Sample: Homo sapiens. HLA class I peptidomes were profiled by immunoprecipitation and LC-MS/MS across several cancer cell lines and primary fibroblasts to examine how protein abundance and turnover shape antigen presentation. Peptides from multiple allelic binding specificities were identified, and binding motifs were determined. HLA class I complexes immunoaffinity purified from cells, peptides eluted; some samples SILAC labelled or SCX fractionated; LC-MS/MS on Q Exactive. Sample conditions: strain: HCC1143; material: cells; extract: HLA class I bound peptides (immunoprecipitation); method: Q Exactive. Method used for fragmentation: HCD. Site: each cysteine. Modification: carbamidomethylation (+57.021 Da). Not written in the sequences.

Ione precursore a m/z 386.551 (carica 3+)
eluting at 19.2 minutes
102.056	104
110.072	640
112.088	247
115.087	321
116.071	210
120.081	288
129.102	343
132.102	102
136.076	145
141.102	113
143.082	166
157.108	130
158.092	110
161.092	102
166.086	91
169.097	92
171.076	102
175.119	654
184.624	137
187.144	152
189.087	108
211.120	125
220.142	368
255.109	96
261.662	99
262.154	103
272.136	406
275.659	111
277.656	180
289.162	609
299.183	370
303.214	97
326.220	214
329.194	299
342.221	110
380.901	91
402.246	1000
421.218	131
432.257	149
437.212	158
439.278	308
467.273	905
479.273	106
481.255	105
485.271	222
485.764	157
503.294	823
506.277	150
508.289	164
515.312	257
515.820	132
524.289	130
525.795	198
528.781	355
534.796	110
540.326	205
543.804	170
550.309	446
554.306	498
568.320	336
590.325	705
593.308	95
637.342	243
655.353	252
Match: AARPATSTLNR (secure)
Mods: none
Formula: C47H84N18O16
Matched intensity: 58%
Source protein: Eukaryotic translation initiation factor 4 gamma 1 (EIF4G1, Q04637)
Taxon: Homo sapiens
Observed mass: 1156.631 Da
Order not shown by the fragments: P4-A5
Annotation: 402.246: y3+, 467.273: b5+, 503.294: y4+, 590.325: y5+, 175.119: y1+, 289.162: y2+, 550.309: b6-H2O+, 272.136: y2-NH3+, 299.183: b3+, 568.320: b6+, 115.087: a2+, 439.278: a5+, 655.353: b7+, 112.088: immonium R-NH3, 637.342: b7-H2O+, 540.326: a6+, 543.804: y10++, 143.082: b2+, 508.289: y9++, 157.108: y1-H2O+, 141.102: int PA-CO, 275.659: b6-H2O++, 534.796: y10-H2O++, 158.092: y1-NH3+, 189.087: int TS, 171.076: int TS-H2O, 161.092: int TS-CO, 169.097: int PA